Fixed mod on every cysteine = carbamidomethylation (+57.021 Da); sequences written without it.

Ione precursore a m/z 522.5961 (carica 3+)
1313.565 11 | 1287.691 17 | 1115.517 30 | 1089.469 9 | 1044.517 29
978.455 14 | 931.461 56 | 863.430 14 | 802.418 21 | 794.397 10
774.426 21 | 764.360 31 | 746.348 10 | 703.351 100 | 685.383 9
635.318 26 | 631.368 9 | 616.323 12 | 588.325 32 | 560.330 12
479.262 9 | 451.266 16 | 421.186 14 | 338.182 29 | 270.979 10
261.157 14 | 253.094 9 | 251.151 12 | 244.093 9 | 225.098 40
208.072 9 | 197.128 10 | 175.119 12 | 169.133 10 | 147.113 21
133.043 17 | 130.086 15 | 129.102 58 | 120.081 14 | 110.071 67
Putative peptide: SHLIHDVELTCNK
Match confidence: 0.99
Intensity explained: 79% | Bond coverage: 10 of 12 | Measured neutral mass: 1564.766 Da | Peptide ends: one end was not made by the enzyme
Annotated peaks:
110.071	immonium H
129.102	y1-H2O+
130.086	y1-NH3+
133.043	immonium C(cam)
147.113	y1+
225.098	b2+
251.151	internal-HL
253.094	internal-HD
261.157	y2+
338.182	b3+
421.186	y3+
451.266	b4+
479.262	internal-LIHD
560.330	a5+
588.325	b5+
635.318	y5+
703.351	b6+
746.348	y6-H2O+
764.360	y6+
774.426	a7+
802.418	b7+
863.430	y7+
931.461	b8+
978.455	y8+
1115.517	y9+

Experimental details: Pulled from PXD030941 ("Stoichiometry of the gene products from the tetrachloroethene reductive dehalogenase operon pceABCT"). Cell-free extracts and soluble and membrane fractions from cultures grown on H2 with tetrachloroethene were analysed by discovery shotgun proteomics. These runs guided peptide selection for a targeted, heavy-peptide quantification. Proteolysis: trypsin. Spectrometer: Orbitrap Exploris 480.